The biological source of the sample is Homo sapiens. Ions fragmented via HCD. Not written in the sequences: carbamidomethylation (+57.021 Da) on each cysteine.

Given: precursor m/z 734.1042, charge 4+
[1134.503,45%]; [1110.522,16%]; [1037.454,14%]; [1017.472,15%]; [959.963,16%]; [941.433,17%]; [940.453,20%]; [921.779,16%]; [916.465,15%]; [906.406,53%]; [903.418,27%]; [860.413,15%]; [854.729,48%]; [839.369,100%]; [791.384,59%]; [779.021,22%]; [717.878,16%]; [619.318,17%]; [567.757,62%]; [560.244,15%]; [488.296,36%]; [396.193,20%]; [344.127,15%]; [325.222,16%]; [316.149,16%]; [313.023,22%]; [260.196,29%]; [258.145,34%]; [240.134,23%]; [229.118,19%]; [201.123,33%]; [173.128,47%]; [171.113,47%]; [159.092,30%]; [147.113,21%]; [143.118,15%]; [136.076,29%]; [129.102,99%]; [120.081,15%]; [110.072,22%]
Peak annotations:
a2: 143.12
imm. W: 159.09
b2: 171.11
y2-H2O: 201.12
b3-H2O: 240.13
b3: 258.15
y21+++: 779.02
y25+++: 921.78
Proposed peptide: LGSIDLNWDLKPASSSNPMDGMDNRTV
Match probability: 60%
Measured neutral mass: 2932.388 Da